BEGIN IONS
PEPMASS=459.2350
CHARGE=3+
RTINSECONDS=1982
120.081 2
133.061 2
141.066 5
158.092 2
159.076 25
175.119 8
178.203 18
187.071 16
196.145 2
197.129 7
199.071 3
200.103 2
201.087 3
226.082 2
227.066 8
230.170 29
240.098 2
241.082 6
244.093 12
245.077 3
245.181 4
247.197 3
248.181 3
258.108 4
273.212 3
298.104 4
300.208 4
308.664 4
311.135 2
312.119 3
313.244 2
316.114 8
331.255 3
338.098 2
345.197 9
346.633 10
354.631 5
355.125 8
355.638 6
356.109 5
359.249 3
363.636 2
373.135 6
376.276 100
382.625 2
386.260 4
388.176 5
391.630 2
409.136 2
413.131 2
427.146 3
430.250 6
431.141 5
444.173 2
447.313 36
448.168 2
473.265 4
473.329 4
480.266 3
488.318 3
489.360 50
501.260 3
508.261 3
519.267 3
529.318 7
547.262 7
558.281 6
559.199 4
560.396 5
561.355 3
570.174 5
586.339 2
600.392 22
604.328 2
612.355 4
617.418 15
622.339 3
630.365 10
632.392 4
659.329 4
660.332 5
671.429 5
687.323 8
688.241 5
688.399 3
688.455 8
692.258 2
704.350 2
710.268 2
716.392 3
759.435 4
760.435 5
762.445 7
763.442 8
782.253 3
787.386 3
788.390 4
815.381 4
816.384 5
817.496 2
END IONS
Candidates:
1. DAEDQEAQLK(+229.16): confident, 99%
PTMs: a TMT 6/10/11-plex tag on K10; Monoisotopic mass: 1374.6830 Da; From protein: Nuclear migration protein nudC (Nudc, O35685); Position in protein: 124-133; Taxon: Mus musculus; Precursor neutral mass: 1374.683 Da
Peak identities: y1 = 376.276; y2 = 489.360; tag ion = 230.170; a2 = 159.076; y3-NH3 = 600.392; b2 = 187.071; y3 = 617.418; y4 = 688.455; b3 = 316.114; internal EDQ-H2O = 355.125; internal EDQ = 373.135; b4 = 431.141; b6 = 688.241; y4-NH3 = 671.429; b3-H2O = 298.104; b5 = 559.199; y2++ = 245.181; y1-NH3 = 359.249; y5 = 817.496; internal AEDQ = 444.173; b4-H2O = 413.131

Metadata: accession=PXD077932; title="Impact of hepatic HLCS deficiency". The sample was taken from Mus musculus. Sample details: run type: fraction series; material: liver; genotype: Hlcs floxed; time: 24 h fasted; tmt mix: eGFP-injected control and iCre-injected Hlcs liver knockout; fraction: 20. The peptides come from proteins digested with trypsin. The instrument was Orbitrap Fusion Lumos, and the fragmentation method was HCD.